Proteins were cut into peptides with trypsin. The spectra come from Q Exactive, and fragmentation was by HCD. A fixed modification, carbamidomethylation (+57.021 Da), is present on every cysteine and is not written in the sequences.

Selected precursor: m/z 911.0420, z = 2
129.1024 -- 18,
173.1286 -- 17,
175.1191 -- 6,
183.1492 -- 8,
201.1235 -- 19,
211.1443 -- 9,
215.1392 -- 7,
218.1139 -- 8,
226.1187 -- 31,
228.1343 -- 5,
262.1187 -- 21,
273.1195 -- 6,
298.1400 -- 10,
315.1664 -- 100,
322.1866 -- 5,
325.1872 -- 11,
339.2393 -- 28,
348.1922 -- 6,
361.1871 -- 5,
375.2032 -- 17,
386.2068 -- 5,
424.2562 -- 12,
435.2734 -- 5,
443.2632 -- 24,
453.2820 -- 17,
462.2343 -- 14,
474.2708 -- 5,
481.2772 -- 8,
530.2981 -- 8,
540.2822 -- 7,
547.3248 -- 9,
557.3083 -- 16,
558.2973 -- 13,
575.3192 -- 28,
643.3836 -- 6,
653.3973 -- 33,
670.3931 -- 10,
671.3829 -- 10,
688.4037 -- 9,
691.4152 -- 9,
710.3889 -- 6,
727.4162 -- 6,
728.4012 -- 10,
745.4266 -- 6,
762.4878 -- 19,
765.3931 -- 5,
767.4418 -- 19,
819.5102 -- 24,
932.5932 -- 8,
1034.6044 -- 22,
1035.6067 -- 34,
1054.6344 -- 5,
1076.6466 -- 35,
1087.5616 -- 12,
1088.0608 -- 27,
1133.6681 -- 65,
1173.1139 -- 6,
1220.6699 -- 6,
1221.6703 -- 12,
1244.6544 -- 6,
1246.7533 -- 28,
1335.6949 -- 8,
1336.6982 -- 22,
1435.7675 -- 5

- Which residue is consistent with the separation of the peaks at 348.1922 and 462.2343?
  Spacing 114.0421 -> asparagine (N), residue mass 114.0429.

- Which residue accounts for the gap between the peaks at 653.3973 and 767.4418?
  That is a gap of 114.0445, so it matches asparagine (N) (residue mass 114.0429).

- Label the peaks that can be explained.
  y(3) at 315.17; y(11) at 1133.67; y(10) at 1076.65; y(6) at 653.40; int. PQ at 226.12; int. PLK at 339.24; b(5) at 575.32; y(12) at 1246.75; y(4) at 443.26; int. FN at 262.12; b(2) at 201.12; y(7) at 767.44; int. FNL at 375.20; int. NPLK at 453.28; a(2) at 173.13; b(5)-H2O at 557.31; b(4) at 462.23; b(5)-NH3 at 558.30; int. PLVN at 424.26; int. NPL at 325.19; b(6)-H2O at 670.39; b(6)-NH3 at 671.38; y(3)-NH3 at 298.14; b(7)-NH3 at 728.40; int. PL at 211.14; a(5) at 547.32; b(6) at 688.40; int. PL-CO at 183.15; y(2) at 218.11; b(3) at 348.19; b(7)-H2O at 727.42; b(7) at 745.43; int. VFN at 361.19; int. NL at 228.13; int. VFNL at 474.27; b(10) at 1054.63

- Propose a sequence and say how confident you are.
  1. TVFNLLGPLVNPLKPQA (confident)

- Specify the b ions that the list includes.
  b2, b3, b4, b5, b6, b7 and b10.

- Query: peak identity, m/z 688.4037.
  You are looking at b(6) at m/z 688.4037, which corresponds to the first 6 residues (TVFNLL), charge 1+.

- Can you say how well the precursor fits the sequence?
  Calc. m/z 911.0353, error +7.4 ppm.